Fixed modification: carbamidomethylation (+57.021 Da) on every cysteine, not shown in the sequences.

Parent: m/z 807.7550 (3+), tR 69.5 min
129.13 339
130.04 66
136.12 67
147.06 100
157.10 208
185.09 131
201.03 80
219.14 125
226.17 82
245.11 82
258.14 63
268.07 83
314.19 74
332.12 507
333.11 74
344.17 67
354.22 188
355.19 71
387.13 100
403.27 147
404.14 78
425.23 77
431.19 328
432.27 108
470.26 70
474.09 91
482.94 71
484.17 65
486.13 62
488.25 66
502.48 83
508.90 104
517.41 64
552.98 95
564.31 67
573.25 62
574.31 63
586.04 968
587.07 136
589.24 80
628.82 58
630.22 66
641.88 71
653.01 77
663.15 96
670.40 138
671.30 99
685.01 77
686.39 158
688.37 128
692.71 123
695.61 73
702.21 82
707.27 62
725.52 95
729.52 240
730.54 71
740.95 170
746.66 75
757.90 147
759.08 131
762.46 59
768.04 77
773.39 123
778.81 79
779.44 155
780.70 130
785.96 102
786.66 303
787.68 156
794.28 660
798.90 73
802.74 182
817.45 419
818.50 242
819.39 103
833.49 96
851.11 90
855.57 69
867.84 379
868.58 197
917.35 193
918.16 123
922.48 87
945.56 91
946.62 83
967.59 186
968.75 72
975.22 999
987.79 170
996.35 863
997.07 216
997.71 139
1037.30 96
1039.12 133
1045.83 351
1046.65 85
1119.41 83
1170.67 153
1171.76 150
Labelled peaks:
- y1-H2O, 129.13
- immonium Y, 136.12
- y1, 147.06
- a2, 157.10
- b2, 185.09
- y2-NH3, 258.14
- b3 or y3, 332.12
- b4 or y4, 431.19
- b5-H2O, 470.26
- b5, 488.25
- y10^2, 508.90
- y6, 573.25
- y12^2, 586.04
- b6, 589.24
- b7-H2O, 670.40
- b7, 688.37
- y15^2, 729.52
- y16^2, 785.96
- y8, 817.45
- y8 isotope, 818.50
- y17^2, 867.84
- y9, 945.56
- y19^2, 967.59
- y20^2 or b20^2, 996.35
- y21^2 or b21^2, 1045.83
- y22^2, 1119.41
- y12, 1170.67
ID: SPM[+15.9949]VGTVYLSAEPGAKPFAAVGQK (confidence 0.99)
Calculated mass: 2420.2410 Da; Error: +0.9 ppm; Precursor neutral mass: 2420.243 Da; Stretches of unproven order: S1-P2, M3-G5, S10-E12, P13-G14, P17-F18, A19-Q23

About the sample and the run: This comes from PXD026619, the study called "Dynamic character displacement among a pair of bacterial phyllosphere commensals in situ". Species listed for the study: Rhizobium sp. Leaf68 and Sphingomonas sp. Leaf257. Cell pellets lysed in urea with sonication, reduced, alkylated, trypsin digested, C18 desalted; analysed by nanoUPLC on Orbitrap Fusion Tribrid, 3% ACN/0.1% FA resolubilization. The proteins underwent trypsin digestion. Which instrument and fragmentation? Orbitrap Fusion and HCD. Fragment masses are of low resolution, good to about 0.5 m/z.